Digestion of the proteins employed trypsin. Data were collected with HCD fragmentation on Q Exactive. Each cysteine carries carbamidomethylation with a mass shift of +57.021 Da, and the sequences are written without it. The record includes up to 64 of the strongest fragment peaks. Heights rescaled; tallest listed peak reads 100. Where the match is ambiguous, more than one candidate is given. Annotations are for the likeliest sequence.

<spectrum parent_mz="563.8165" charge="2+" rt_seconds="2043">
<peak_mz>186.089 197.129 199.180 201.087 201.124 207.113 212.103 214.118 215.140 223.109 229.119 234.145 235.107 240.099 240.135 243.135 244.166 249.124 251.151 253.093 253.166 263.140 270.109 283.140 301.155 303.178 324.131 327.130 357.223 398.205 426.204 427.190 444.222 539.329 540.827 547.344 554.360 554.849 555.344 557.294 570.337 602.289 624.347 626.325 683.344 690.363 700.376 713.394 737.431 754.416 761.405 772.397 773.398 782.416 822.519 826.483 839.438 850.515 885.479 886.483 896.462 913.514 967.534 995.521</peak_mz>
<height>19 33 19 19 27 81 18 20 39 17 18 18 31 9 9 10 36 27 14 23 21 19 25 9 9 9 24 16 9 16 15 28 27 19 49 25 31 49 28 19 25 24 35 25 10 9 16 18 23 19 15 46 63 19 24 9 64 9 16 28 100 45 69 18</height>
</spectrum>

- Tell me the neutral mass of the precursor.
  The value is 1125.618 Da, the product of (m/z − 1.00728) and 2.

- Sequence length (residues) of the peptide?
  Length: 12 residues.

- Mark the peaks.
  y6 557.294
y7 713.394
y8 826.483
y9 913.514
b3 214.118
b4 301.155
b6 570.337
b9 839.438
b10 896.462
b11 995.521
b4-H2O 283.140
a11 967.534
internal PGD 270.109
internal PGDG 327.130
internal SLR 357.223

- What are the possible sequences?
  GGVSLRPGDGVI
Match probability: 99%

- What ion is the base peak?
  m/z 896.462 is due to b10, that is, the first 10 residues (GGVSLRPGDG), charge 1+.

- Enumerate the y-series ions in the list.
  y6, y7, y8 and y9.

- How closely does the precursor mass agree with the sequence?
  We calculate m/z 563.8144, so the error is +3.7 ppm.

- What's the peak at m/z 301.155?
  The annotation at m/z 301.155 is b4, which stands for the first 4 residues (GGVS), charge 1+.